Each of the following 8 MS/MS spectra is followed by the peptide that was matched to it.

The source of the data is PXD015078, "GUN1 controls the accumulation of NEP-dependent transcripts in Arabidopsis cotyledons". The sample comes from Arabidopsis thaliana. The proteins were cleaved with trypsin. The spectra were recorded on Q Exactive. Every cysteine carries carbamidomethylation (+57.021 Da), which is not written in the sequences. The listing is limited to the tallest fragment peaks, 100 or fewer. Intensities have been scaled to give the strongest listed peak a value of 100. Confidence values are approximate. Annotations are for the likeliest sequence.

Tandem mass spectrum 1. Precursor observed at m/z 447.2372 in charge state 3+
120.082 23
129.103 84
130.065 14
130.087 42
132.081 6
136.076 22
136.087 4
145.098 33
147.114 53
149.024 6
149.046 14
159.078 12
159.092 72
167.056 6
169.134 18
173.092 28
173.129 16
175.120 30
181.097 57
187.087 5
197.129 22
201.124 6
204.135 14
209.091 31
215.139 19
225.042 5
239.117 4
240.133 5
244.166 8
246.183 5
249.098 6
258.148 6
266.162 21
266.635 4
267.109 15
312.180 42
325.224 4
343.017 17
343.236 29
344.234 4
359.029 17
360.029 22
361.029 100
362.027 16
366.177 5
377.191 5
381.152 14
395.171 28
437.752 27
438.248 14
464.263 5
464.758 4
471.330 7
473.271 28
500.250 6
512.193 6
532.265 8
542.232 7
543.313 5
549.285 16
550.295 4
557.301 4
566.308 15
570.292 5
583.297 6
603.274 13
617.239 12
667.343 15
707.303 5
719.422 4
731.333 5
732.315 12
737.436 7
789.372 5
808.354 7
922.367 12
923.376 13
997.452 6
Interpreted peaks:
- 147.11: y1 +K
- 246.18: y2 +V
- 343.24: y3 +P
- 471.33: y4 +K
- 737.44: y6 +EH
- 437.75: y7^2 +H
- 473.27: y8^2 +A
- 566.31: y9^2 +W
- 209.09: b2 +[Gln->pyro-Glu]-QP
- 395.17: b3 +W
- 603.27: b5 +AH
- 732.32: b6 +E
- 129.10: y1-H2O
- 130.09: y1-NH3
- 325.22: y3-H2O
- 719.42: y6-H2O
- 464.26: y8-H2O^2
- 464.76: y8-NH3^2
- 557.30: y9-H2O^2
- 181.10: a2
- 532.27: internal HEHK
- 159.09: imm W
What it could be: {"[Gln->pyro-Glu]-QPWAHEHKPVK": "secure, 99%"}
PTMs: cyclisation to pyroglutamate on the N-terminus; Precursor mass error: +4.8 ppm; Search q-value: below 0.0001; Source protein: NADP-dependent malic enzyme 2 (NADP-ME2, Q9LYG3)

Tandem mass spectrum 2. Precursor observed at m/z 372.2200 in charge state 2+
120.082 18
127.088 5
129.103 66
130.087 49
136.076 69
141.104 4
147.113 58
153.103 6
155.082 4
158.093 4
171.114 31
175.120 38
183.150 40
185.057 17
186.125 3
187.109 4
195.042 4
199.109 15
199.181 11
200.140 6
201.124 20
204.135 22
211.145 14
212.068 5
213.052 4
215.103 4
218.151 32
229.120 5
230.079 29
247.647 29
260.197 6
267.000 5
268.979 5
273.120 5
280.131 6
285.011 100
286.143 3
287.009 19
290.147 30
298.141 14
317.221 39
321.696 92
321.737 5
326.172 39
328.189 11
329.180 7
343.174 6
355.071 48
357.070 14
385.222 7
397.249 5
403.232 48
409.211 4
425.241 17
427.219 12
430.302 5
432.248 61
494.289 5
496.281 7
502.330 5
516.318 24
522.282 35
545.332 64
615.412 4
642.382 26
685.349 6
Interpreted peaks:
- 147.11: y1 +K
- 218.15: y2 +A
- 317.22: y3 +V
- 432.25: y4 +D
- 545.33: y5 +I
- 642.38: y6 +P
- 321.70: y6^2
- 199.11: b2 +TP
- 427.22: b4 +ID
- 129.10: y1-H2O
- 130.09: y1-NH3
- 200.14: y2-H2O
- 201.12: y2-NH3
- 409.21: b4-H2O
- 171.11: a2
- 286.14: internal DVA
- 326.17: internal PID
- 328.19: internal IDV
- 425.24: internal PIDV
- 496.28: internal PIDVA
What it could be: {"TPIDVAK": "secure, 99%"}
PTMs: none; Precursor mass error: +4.0 ppm; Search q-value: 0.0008

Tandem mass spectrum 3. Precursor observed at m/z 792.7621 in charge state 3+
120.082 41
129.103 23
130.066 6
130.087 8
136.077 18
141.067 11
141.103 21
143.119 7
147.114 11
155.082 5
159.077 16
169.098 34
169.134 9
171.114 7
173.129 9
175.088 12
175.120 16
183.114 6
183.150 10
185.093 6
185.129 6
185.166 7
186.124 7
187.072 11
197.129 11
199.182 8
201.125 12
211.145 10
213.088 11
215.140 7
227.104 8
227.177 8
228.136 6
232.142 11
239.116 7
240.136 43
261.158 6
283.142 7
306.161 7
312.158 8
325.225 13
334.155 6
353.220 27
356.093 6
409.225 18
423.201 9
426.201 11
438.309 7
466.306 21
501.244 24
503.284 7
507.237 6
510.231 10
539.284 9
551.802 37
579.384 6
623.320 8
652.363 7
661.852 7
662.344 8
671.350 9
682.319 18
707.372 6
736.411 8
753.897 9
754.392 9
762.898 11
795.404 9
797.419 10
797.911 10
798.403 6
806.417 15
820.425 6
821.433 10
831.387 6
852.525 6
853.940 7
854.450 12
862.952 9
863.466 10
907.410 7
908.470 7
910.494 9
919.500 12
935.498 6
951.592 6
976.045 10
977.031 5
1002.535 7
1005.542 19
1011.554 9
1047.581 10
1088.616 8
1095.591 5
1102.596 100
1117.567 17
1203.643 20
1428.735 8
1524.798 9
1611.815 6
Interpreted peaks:
- 175.12: y1 +R
- 409.23: y3 +FS
- 682.32: y6 +SAD
- 795.40: y7 +I
- 1005.54: y9 +PL
- 1102.60: y10 +P
- 551.80: y10^2
- 1203.64: y11 +T
- 1524.80: y14 +PSH
- 762.90: y14^2
- 1611.82: y15 +S
- 806.42: y15^2
- 862.95: y16^2 +L
- 919.50: y17^2 +L
- 976.05: y18^2 +L
- 1011.55: y19^2 +A
- 1095.59: y21^2 +PA
- 187.07: b2 +GE
- 426.20: b5 +PAA
- 539.28: b6 +L
- 652.36: b7 +L
- 661.85: y12-H2O^2
- 662.34: y12-NH3^2
- 753.90: y14-H2O^2
- 754.39: y14-NH3^2
- 797.42: y15-H2O^2
- 797.91: y15-NH3^2
- 853.94: y16-H2O^2
- 854.45: y16-NH3^2
- 910.49: y17-H2O^2
- 159.08: a2
- 141.10: internal PA-CO
- 169.10: internal PA
- 173.13: internal LS-CO
- 183.11: internal LS-H2O
- 183.15: internal PL-CO
- 185.09: internal SP
- 185.13: internal AL
- 199.18: internal LL-CO
- 201.13: internal LS
- 211.15: internal PL
- 227.10: internal EP
- 227.18: internal LL
- 239.12: internal HT
- 240.14: internal PAA
- 353.22: internal PAAL
- 423.20: internal PSHT
- 466.31: internal PAALL
- 120.08: imm F
What it could be: {"GEPAALLLSPSHTPPLISADFSR": "secure, 99%"}
PTMs: none; Precursor mass error: +6.7 ppm; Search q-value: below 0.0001

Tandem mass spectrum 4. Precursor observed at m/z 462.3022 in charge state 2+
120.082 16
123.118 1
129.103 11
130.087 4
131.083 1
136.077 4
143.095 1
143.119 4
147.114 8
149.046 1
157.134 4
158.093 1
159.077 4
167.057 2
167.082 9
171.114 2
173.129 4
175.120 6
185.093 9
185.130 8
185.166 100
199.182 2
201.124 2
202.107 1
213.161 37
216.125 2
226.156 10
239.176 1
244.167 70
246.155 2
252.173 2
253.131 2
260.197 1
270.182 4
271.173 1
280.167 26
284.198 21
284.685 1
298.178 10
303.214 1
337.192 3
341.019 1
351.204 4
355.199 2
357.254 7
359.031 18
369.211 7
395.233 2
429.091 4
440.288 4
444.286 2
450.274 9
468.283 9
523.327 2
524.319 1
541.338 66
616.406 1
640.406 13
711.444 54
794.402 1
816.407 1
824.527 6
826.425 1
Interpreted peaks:
- 147.11: y1 +K
- 244.17: y2 +P
- 357.25: y3 +L
- 444.29: y4 +S
- 541.34: y5 +P
- 271.17: y5^2
- 640.41: y6 +V
- 711.44: y7 +A
- 824.53: y8 +I
- 213.16: b2 +VI
- 284.20: b3 +A
- 129.10: y1-H2O
- 130.09: y1-NH3
- 226.16: y2-H2O
- 523.33: y5-H2O
- 185.17: a2
- 143.12: internal AV-CO
- 157.13: internal IA-CO
- 167.08: internal PS-H2O
- 171.11: internal AV
- 173.13: internal SL-CO
- 185.09: internal PS
- 185.13: internal IA
- 201.12: internal SL
- 280.17: internal PSL-H2O
- 298.18: internal PSL
- 355.20: internal AVPS
- 395.23: internal PSLP
What it could be: {"VIAVPSLPK": "secure, 99%"}
PTMs: none; Precursor mass error: +5.1 ppm; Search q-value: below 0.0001

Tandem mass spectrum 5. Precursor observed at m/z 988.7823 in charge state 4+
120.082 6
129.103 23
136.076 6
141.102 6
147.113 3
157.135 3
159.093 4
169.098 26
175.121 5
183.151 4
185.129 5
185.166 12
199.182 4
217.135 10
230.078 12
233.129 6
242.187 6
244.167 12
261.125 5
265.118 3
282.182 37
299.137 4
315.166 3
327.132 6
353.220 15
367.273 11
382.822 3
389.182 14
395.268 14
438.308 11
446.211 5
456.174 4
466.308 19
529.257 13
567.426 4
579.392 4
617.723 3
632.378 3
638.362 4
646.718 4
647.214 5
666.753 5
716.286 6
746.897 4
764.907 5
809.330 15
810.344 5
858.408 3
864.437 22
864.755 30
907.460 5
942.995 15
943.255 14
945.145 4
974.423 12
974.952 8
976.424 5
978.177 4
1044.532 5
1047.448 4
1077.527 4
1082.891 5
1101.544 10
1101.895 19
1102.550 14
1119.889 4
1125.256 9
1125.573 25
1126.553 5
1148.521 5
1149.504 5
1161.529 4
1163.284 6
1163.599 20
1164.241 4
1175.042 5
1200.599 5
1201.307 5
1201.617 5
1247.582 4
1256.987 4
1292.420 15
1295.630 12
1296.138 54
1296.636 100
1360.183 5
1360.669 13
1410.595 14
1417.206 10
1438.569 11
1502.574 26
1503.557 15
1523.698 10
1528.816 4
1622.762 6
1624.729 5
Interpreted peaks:
- 147.11: y1 +K
- 244.17: y2 +P
- 632.38: y6
- 1247.58: y22^2
- 1296.14: y23^2 +P
- 864.44: y23^3
- 1360.18: y24^2 +K
- 1044.53: y28^3
- 1101.54: y30^3 +GN
- 1125.26: y31^3 +A
- 185.13: b2 +IA
- 282.18: b3 +P
- 353.22: b4 +A
- 466.31: b5 +L
- 579.39: b6 +I
- 129.10: y1-H2O
- 1295.63: y11-NH3
- 157.14: a2
- 438.31: a5
- 315.17: internal NSL
- 395.27: internal PALI
- 120.08: imm F
- 1296.64: y23^2 M+1
What it could be: {"IAPALIAGNSLVLKPPTQGAVSCLHMVHCFHLAGFPK": "probable, 90%"}
PTMs: only the fixed ones; Precursor mass error: +4.1 ppm; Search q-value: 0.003

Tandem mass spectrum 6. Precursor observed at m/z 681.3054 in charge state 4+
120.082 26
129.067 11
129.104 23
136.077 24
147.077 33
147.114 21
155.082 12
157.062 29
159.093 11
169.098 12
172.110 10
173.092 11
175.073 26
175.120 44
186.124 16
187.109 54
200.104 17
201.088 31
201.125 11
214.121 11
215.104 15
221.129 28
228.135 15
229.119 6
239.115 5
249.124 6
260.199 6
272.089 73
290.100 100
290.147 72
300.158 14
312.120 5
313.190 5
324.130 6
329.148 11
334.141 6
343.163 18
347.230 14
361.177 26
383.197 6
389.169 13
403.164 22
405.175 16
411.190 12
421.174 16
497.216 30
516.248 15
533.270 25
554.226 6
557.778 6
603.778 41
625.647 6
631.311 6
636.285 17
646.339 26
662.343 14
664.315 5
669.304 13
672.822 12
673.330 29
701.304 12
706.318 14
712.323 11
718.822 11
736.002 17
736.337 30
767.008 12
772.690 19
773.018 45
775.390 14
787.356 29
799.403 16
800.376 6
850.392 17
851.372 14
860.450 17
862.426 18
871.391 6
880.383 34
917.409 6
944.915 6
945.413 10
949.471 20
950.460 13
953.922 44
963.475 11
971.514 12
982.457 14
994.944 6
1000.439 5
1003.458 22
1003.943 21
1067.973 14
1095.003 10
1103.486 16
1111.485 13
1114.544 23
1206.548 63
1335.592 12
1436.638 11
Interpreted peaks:
- 175.12: y1 +R
- 290.15: y2 +D
- 405.18: y3 +D
- 533.27: y4 +K
- 775.39: y6 +EI
- 862.43: y7 +S
- 949.47: y8 +S
- 1206.55: y10 +PC
- 603.78: y10^2
- 1335.59: y11 +E
- 1436.64: y12 +T
- 718.82: y12^2
- 787.36: y13^2 +H
- 880.38: y15^2 +GE
- 953.92: y16^2 +F
- 636.29: y16^3
- 1003.46: y17^2 +V
- 669.30: y17^3
- 1067.97: y18^2 +E
- 712.32: y18^3
- 1103.49: y19^2 +A
- 736.00: y19^3
- 175.07: b2 +SS
- 290.10: b3 +D
- 389.17: b4 +V
- 516.25: y4-NH3
- 871.39: y15-H2O^2
- 944.92: y16-H2O^2
- 945.41: y16-NH3^2
- 994.94: y17-NH3^2
- 157.06: b2-H2O
- 272.09: b3-H2O
- 147.08: a2
- 172.11: internal QA-CO
- 173.09: internal AE-CO
- 187.11: internal DV-CO
- 200.10: internal QA
- 201.09: internal AE
- 201.13: internal EV-CO
- 215.10: internal DV
- 228.14: internal VQ
- 229.12: internal EV
- 239.12: internal HT
- 300.16: internal AEV
- 324.13: internal GEH
- 329.15: internal QAE
- 334.14: internal FGE
- 343.16: internal DVQ
- 120.08: imm F
- 736.34: y19^3 M+1
What it could be: {"SSDVQAEVFGEHTEPCSSEIKDDR": "secure, 99%"}
PTMs: only the fixed ones; Precursor mass error: +3.7 ppm; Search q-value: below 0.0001

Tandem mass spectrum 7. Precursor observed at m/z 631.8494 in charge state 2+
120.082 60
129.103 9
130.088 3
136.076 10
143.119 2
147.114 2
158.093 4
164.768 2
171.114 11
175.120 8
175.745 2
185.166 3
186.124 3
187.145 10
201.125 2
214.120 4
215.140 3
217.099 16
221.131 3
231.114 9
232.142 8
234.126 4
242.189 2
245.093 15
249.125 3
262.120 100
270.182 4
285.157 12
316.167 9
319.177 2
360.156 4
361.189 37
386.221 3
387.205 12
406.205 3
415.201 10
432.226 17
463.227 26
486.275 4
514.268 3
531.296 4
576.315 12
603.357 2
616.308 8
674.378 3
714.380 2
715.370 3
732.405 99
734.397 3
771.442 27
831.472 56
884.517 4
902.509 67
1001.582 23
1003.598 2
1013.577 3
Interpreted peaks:
- 175.12: y1 +R
- 232.14: y2 +G
- 319.18: y3 +S
- 406.21: y4 +S
- 463.23: y5 +G
- 576.32: y6 +L
- 732.41: y8 +VG
- 831.47: y9 +V
- 902.51: y10 +A
- 1001.58: y11 +V
- 262.12: b2 +FN
- 361.19: b3 +V
- 432.23: b4 +A
- 531.30: b5 +V
- 158.09: y1-NH3
- 616.31: y7-NH3
- 245.09: b2-NH3
- 415.20: b4-NH3
- 514.27: b5-NH3
- 234.13: a2
- 143.12: internal VA-CO
- 171.11: internal VA
- 186.12: internal NV-CO
- 214.12: internal NV
- 270.18: internal VAV
- 285.16: internal NVA
- 120.08: imm F
What it could be: {"FNVAVVGLGSSGR": "secure, 99%"}
PTMs: none; Precursor mass error: +5.0 ppm; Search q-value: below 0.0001

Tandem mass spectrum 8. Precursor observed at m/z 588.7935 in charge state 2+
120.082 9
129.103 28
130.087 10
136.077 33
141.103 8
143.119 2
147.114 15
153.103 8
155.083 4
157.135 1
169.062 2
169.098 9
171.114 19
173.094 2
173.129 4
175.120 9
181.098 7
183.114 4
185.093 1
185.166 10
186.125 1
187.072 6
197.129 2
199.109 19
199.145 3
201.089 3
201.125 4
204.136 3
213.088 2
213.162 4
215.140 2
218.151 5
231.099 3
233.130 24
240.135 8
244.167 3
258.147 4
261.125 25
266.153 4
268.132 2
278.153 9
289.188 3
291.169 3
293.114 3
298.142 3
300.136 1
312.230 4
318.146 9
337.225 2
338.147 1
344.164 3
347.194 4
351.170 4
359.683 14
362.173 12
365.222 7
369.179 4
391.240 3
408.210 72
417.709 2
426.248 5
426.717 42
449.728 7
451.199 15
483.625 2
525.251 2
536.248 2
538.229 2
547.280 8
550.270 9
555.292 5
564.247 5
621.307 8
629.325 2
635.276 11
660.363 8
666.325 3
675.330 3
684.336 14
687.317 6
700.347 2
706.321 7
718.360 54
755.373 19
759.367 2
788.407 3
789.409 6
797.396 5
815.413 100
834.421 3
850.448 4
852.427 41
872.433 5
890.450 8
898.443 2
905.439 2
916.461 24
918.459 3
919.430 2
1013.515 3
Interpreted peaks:
- 147.11: y1 +K
- 204.14: y2 +G
- 291.17: y3 +S
- 451.20: y4 +C
- 550.27: y5 +V
- 621.31: y6 +A
- 718.36: y7 +P
- 359.68: y7^2
- 815.41: y8 +P
- 408.21: y8^2
- 916.46: y9 +T
- 1013.52: y10 +P
- 261.13: b2 +YP
- 362.17: b3 +T
- 129.10: y1-H2O
- 130.09: y1-NH3
- 186.13: y2-H2O
- 700.35: y7-H2O
- 351.17: y7-NH3^2
- 797.40: y8-H2O
- 898.44: y9-H2O
- 449.73: y9-H2O^2
- 344.16: b3-H2O
- 233.13: a2
- 141.10: internal PA-CO
- 143.12: internal AV-CO
- 169.10: internal PA
- 171.11: internal AV
- 181.10: internal PT-H2O
- 199.11: internal PT
- 266.15: internal PPA
- 365.22: internal PPAV
- 525.25: internal PPAVC
- 136.08: imm Y
What it could be: {"YPTPPAVCSGK": "secure, 99%"}
PTMs: only the fixed ones; Precursor mass error: +6.8 ppm; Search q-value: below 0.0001